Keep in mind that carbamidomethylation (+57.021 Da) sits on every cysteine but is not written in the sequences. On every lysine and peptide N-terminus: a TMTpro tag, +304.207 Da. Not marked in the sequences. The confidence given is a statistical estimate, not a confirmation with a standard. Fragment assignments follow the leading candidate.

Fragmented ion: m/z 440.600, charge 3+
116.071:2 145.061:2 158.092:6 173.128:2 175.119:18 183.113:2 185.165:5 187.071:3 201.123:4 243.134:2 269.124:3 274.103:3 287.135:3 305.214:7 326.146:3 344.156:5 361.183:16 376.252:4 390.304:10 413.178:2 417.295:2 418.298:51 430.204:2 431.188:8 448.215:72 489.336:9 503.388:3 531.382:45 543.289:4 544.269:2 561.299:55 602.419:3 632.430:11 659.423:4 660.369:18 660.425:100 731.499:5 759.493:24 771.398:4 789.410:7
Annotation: 660.43 = b3 | 448.22 = y4 | 561.30 = y5 | 418.30 = b1 | 531.38 = b2 | 759.49 = b4 | 660.37 = y6 | 175.12 = y1 | 361.18 = y3 | 632.43 = a3 | 390.30 = a1 | 431.19 = y4-17 | 305.21 = whole tag | 789.41 = y7 | 158.09 = y1-17 | 344.16 = y3-17 | 731.50 = a4 | 543.29 = y5-18 | 771.40 = y7-18 | 201.12 = LS internal | 503.39 = a2 | 274.10 = SGE internal | 287.14 = y2-17 | 187.07 = GE internal | 544.27 = y5-17 | 183.11 = LS-18 internal | 145.06 = SG internal | 430.20 = y4-18 | 173.13 = LS-28 internal | 243.13 = LE internal
Shortlist:
- LLEVLSGER (low, 50%)
- LLEVISGER (low, 50%)

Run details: The analysed material came from Rattus norvegicus. Recorded for this sample: material: hippocampus; time: aged (70 weeks old at start); tmt mix: ethanol gavage and water gavage rats; fraction: 11. Proteins were digested with trypsin. The peptides were measured on Q Exactive HF.